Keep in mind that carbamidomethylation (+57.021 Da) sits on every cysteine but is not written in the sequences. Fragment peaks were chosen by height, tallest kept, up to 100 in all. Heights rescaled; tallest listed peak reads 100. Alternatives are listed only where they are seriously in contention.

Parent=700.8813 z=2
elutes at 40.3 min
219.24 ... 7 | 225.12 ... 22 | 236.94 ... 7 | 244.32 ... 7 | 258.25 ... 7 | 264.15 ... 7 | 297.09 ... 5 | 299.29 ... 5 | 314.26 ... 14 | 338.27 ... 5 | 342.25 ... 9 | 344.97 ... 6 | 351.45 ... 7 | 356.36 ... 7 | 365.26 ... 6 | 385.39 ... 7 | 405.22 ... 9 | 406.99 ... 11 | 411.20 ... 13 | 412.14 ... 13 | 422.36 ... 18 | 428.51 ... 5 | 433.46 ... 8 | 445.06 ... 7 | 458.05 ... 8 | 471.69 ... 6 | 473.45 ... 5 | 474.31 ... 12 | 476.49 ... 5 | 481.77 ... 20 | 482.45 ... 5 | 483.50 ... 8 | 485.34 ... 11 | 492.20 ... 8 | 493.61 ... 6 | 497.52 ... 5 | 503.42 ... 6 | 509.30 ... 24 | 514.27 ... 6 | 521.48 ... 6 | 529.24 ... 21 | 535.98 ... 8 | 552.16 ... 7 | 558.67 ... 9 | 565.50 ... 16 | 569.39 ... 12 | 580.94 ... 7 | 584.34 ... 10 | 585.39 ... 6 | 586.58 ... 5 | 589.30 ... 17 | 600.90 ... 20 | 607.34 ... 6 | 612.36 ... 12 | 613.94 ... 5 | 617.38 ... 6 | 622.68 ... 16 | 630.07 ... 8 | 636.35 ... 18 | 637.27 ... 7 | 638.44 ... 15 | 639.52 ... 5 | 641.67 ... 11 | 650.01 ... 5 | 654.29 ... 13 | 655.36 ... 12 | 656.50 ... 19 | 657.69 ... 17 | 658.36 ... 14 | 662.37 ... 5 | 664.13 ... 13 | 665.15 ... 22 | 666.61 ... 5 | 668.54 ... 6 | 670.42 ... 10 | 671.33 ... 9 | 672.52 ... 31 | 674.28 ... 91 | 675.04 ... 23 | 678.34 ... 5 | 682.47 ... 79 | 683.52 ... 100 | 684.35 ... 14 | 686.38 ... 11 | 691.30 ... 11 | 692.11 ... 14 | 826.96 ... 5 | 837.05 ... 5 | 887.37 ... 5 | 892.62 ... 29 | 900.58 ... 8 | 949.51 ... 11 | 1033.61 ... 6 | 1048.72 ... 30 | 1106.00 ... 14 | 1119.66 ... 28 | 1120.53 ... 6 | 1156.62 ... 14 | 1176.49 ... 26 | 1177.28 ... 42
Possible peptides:
  SHGAGVLDVLTGFK 99%
Molecular formula: C63H101N17O19
Bonds covered: 7 of 13
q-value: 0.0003
Observed mass: 1399.748 Da
Residues the ladder does not order: S1-H2, G5-V6, L7-V9, G12-K14
Ions assigned: {"y3+": 351.45, "y5+": 565.50, "y8+": 892.62, "y10+": 1048.72, "y11+": 1119.66, "b2+": 225.12, "b6+": 509.30, "b10+": 949.51, "b3-H2O+": 264.15, "parent-H2O++": 692.11, "y11+ isotope": 1120.53}

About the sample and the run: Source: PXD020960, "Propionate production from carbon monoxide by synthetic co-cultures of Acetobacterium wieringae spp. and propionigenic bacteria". Organisms in this study: Acetobacterium wieringae and Anaerotignum neopropionicum DSM 3847. Enzymatic digestion was performed using trypsin. MS2 spectra: CID, acquired on LTQ Orbitrap. MS2 resolution: low (0.5 m/z tolerance).